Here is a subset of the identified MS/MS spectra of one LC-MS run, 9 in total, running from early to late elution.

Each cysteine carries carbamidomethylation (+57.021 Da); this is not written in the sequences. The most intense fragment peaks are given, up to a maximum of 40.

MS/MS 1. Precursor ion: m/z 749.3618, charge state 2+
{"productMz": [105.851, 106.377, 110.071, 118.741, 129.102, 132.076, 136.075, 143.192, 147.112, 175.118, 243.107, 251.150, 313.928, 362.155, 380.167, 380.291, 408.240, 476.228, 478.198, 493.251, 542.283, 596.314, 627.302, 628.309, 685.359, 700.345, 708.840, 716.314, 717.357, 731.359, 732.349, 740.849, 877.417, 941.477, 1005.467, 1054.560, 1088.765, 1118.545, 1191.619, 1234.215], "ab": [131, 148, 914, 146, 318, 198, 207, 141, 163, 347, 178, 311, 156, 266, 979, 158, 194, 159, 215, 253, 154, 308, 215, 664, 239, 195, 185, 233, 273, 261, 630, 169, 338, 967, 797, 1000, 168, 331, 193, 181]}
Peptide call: NQHLQEQVAM(+15.99)QR, 90%
Molecular formula: C60H100N22O21S
Monoisotopic mass: 1496.7154 Da
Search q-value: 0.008
Measured neutral mass: 1496.709 Da
Matched peaks: Imm-H 110.071, y1 175.118, b2 243.107, HL internal 251.150, b3-H2O 362.155, b3 380.167, b4-NH3 476.228, b4 493.251, y10-CH4SO^2 596.314, y10^2 628.309, p-CH4SO^2 717.357, y6-NH3 731.359, b6-H2O 732.349, p-NH3^2 740.849, y7 877.417, y8-CH4SO 941.477, y8 1005.467, y9-CH4SO 1054.560, y9 1118.545, y10-CH4SO 1191.619

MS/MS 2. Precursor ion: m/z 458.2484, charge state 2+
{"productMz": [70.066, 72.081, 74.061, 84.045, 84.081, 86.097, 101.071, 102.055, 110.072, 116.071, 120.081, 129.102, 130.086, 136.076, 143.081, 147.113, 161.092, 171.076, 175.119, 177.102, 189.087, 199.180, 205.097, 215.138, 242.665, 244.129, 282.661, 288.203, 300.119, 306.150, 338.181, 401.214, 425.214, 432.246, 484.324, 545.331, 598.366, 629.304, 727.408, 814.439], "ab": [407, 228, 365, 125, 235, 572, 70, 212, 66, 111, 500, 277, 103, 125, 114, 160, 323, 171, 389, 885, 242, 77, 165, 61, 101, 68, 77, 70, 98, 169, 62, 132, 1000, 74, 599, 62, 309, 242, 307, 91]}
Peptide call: TSENPVIR, 99%
Molecular formula: C38H66N12O14
Monoisotopic mass: 914.4821 Da
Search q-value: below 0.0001
Measured neutral mass: 914.482 Da
Matched peaks: Imm-P 70.066, Imm-V 72.081, a1 74.061, Imm-E-H2O 84.045, Imm-L/I 86.097, Imm-E 102.055, a2 161.092, b2-H2O 171.076, y1 175.119, b2 189.087, y4^2 242.665, y2 288.203, b3-H2O 300.119, y4 484.324, y5 598.366, y6 727.408, y7 814.439

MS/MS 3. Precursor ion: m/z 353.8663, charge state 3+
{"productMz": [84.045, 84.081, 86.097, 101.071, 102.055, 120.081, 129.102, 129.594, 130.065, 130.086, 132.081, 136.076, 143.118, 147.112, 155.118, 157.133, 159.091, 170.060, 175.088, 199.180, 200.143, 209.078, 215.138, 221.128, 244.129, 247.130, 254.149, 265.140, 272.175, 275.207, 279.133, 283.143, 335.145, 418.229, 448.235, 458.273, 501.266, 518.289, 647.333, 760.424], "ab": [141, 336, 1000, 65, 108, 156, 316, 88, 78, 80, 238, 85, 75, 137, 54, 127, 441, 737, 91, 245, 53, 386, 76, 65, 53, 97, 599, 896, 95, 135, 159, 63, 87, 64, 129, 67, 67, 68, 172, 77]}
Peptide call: WLLEQDKK, 99%
Molecular formula: C49H78N12O14
Monoisotopic mass: 1058.5760 Da
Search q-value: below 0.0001
Measured neutral mass: 1058.577 Da
Matched peaks: Imm-E-H2O 84.045, Imm-K-NH3 84.081, Imm-L/I 86.097, Imm-Q 101.071, Imm-E 102.055, y1-H2O 129.102, y2-NH3^2 129.594, y1-NH3 130.086, y1 147.112, Imm-W 159.091, a2 272.175, y2 275.207, b7-H2O^2 448.235, y4-NH3 501.266, y4 518.289, y5 647.333, y6 760.424

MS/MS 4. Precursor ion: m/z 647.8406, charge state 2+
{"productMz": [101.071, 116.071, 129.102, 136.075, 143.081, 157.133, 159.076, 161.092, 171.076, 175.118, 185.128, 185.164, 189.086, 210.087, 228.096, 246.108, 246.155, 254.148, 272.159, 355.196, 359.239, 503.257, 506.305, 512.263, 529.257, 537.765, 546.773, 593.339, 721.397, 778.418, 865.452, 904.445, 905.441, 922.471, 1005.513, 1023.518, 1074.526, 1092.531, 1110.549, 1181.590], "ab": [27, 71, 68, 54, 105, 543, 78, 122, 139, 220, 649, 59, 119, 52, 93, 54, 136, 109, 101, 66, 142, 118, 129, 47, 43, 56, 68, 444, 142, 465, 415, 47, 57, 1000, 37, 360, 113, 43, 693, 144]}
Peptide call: LASTGSGQSFLAR, 99%
Molecular formula: C55H91N17O19
Monoisotopic mass: 1293.6677 Da
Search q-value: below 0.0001
Measured neutral mass: 1293.667 Da
Matched peaks: Imm-Q 101.071, a2 157.133, AS internal 159.076, ST-CO internal 161.092, ST-H2O internal 171.076, y1 175.118, b2 185.128, ST internal 189.086, STG-H2O internal 228.096, STG internal 246.108, y2 246.155, b3-H2O 254.148, b3 272.159, b4-H2O 355.196, y3 359.239, y10-H2O^2 503.257, y4 506.305, y10^2 512.263, y11-H2O^2 546.773, y5 593.339, y6 721.397, y7 778.418, y8 865.452, y9-NH3 905.441, y9 922.471, y10-H2O 1005.513, y10 1023.518, y11-H2O 1092.531, y11 1110.549, y12 1181.590

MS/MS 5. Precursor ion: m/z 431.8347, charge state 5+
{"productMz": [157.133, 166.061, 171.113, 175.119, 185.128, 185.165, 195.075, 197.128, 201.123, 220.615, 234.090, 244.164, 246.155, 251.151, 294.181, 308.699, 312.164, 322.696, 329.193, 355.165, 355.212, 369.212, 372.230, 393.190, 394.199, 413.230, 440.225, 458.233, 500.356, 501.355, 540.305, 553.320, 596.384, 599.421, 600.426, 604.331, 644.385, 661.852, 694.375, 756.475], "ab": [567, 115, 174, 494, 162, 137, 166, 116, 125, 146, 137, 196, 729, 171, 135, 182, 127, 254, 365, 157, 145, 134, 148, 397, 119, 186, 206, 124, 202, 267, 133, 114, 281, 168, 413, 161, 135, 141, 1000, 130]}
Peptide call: ALKPPHVILVHGEQNEM(+15.99)AR, 90%
Molecular formula: C94H155N29O27S
Monoisotopic mass: 2154.1368 Da
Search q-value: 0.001
Measured neutral mass: 2154.137 Da
Matched peaks: a2 157.133, y1 175.119, b2 185.128, b4-NH3^2 197.128, y2 246.155, b6^2 322.696, y3-CH4SO 329.193, b7^2 372.230, y3 393.190, y4-CH4SO 458.233, b6 644.385

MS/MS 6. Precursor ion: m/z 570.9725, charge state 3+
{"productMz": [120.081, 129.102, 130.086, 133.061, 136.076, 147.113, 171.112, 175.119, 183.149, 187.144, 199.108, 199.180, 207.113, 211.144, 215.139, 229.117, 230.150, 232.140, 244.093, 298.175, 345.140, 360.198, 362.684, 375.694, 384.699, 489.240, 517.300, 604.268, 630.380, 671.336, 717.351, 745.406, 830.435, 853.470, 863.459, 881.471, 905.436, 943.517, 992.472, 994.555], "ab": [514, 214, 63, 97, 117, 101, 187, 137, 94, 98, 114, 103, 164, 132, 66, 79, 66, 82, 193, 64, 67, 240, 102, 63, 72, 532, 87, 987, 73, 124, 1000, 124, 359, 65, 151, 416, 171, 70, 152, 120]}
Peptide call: DQTKPTPLILDEQGR, 99%
Molecular formula: C73H123N21O26
Monoisotopic mass: 1709.8948 Da
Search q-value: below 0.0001
Measured neutral mass: 1709.896 Da
Matched peaks: PT-CO internal 171.112, y1 175.119, PL-CO internal 183.149, PT internal 199.108, PL internal 211.144, LD internal 229.117, TK internal 230.150, y2 232.140, b2 244.093, b3 345.140, y3 360.198, b7-H2O^2 375.694, b7^2 384.699, y4 489.240, y5 604.268, b6 671.336, y6 717.351, y7 830.435, b8-H2O 863.459, b8 881.471, y8 943.517, b9 994.555

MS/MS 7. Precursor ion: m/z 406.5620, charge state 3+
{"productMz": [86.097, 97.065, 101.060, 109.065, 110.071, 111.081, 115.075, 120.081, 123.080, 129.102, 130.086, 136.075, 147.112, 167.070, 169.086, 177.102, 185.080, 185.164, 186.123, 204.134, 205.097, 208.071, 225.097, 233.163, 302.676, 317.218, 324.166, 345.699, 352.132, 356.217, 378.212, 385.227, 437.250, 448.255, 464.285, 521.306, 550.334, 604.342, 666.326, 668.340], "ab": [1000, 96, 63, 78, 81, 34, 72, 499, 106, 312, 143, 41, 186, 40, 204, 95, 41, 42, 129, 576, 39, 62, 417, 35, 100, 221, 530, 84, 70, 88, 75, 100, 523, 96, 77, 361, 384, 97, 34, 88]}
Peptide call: SHVLLM(+15.99)GFIGK, 99%
Molecular formula: C56H92N14O14S
Monoisotopic mass: 1216.6638 Da
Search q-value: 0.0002
Measured neutral mass: 1216.664 Da
Matched peaks: Imm-L/I 86.097, Imm-H 110.071, Imm-F 120.081, y1-H2O 129.102, y1-NH3 130.086, y1 147.112, GF-CO internal 177.102, y2-H2O 186.123, y2 204.134, GF internal 205.097, b2 225.097, y3 317.218, b3 324.166, M(+15.99)GF internal 352.132, p-CH4SO^3 385.227, b4 437.250, y4 464.285, y5 521.306, b5 550.334, y6-CH4SO 604.342, y6 668.340

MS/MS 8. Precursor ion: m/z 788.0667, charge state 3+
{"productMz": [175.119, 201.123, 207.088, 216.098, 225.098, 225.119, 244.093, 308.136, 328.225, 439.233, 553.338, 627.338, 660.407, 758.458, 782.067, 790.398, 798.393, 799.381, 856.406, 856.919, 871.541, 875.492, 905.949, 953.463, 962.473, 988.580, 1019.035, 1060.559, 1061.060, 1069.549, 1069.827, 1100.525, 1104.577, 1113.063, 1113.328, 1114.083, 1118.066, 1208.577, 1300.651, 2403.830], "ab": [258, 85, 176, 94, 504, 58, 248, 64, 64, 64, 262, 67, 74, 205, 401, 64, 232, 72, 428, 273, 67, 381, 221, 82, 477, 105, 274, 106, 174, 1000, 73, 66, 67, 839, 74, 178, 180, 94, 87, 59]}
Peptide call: HSTIIVPSYRPTPDYETVMR, 90%
Molecular formula: C105H164N28O32S
Monoisotopic mass: 2361.1787 Da
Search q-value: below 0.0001
Measured neutral mass: 2361.178 Da
Matched peaks: y1 175.119, TV internal 201.123, b2-H2O 207.088, b2 225.098, b3-H2O 308.136, TII internal 328.225, b4 439.233, p-H2O^3 782.067, y6 798.393, y13-NH3^2 799.381, y14^2 856.406, y15^2 905.949, y16-H2O^2 953.463, y16^2 962.473, y17^2 1019.035, y18-H2O^2 1060.559, y18-H2O^2 iso1 1061.060, y18^2 1069.549, y19^2 1113.063, y10 1208.577

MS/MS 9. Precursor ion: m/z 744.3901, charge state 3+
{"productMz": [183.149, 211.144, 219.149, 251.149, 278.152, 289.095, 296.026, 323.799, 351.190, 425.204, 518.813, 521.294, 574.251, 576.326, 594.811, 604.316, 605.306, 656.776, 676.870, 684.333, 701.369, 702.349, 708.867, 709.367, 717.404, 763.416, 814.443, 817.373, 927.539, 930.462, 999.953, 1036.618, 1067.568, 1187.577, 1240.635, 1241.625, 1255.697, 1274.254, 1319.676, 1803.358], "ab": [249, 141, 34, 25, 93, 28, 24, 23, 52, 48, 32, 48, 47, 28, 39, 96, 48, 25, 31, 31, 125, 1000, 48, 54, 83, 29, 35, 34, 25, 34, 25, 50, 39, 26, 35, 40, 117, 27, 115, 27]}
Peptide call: LPPIQQHILNM(+15.99)LDPPTEMK, 90%
Molecular formula: C99H163N25O29S2
Monoisotopic mass: 2230.1490 Da
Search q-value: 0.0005
Measured neutral mass: 2230.148 Da
Matched peaks: a2 183.149, b2 211.144, HI internal 251.149, y2 278.152, PPTE internal 425.204, PIQQH internal 604.316, y5 605.306, y6-H2O 684.333, PPIQQH internal 701.369, y6 702.349, y12^2 709.367, PIQQHI internal 717.404, b7 814.443, y7 817.373, b8 927.539, y8 930.462

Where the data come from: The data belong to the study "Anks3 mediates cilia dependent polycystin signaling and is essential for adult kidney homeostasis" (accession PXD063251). Species: Mus musculus. Sample details: strain: Pkd1 flox/flox; Pax8rtTA; TetOCre; material: primary kidney cell culture; extract: anti-Anks3 immunoprecipitate, 75 kDa gel band. The protease used was trypsin. Which instrument? Q Exactive Plus.